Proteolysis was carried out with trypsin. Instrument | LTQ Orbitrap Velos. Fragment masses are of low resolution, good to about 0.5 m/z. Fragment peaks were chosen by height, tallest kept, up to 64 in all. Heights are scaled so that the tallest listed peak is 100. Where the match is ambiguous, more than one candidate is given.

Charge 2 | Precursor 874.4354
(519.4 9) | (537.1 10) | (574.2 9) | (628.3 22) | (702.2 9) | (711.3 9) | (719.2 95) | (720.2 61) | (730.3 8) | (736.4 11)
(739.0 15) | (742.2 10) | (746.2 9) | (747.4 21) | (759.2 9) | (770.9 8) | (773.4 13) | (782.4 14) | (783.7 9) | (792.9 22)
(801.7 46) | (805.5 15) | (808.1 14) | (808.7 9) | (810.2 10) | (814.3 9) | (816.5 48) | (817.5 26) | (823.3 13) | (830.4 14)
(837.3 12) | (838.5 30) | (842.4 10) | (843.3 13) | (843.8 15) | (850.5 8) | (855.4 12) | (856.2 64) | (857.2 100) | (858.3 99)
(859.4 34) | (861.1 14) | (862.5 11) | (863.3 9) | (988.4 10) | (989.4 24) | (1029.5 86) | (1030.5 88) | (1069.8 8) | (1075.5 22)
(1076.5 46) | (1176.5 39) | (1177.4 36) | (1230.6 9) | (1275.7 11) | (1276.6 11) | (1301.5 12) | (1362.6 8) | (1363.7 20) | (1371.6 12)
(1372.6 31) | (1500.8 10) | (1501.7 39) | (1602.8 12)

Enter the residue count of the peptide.
Number of residues: 17.

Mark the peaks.
519.4 is y5+ | 719.2 is y7+ | 988.4 is y9+ | 1075.5 is y10+ | 1176.5 is y11+ | 1275.7 is y12+ | 1362.6 is y13+ | 1029.5 is b10+ | 1371.6 is b14+ | 1500.8 is b15+ | 702.2 is y7-NH3+ | 855.4 is b9-H2O+

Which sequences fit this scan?
#1 GQSISVTSIRPCAAETQ, very strong, 99%

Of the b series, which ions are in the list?
b10, b14 and b15.

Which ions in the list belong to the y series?
y5, y7, y9, y10, y11, y12 and y13.